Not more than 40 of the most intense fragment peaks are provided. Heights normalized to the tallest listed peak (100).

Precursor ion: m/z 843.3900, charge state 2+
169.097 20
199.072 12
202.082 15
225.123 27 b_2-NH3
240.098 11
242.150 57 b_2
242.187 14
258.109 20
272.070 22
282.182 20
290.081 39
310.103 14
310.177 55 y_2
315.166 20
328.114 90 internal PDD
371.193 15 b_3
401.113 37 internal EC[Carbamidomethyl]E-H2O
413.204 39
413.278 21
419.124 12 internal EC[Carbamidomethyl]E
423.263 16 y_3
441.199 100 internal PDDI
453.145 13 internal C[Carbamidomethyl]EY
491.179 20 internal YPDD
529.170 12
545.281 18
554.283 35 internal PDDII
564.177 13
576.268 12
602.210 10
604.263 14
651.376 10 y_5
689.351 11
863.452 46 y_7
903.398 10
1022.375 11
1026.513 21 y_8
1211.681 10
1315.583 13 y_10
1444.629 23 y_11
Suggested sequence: LQEC[Carbamidomethyl]EYPDDIIKY
Probability: 99%
Share of listed intensity explained: 60% | From protein: Uncharacterized protein T20B12.3 (T20B12.3, P41843) | Taxon: Caenorhabditis elegans | Neutral mass: 1684.765 Da | Order not shown by the fragments: L1-Q2, C4-E5, P7-D8, D9-I10, K12-Y13

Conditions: Source species: Caenorhabditis elegans. The sample: strain: syp-4::ha(ie29); gfp::cosa-1(meIs8); genotype: HA-tagged SYP-4, GFP-tagged COSA-1; material: meiotic nuclei from germline; time: young adult (48 hours after L1); medium: peptone-enriched nematode growth medium with E. coli OP50; treatment: bait: anti-HA antibody (SYP-4::HA); extract: anti-HA immunoprecipitation, in-gel digestion. Proteolytic enzyme: chymotrypsin.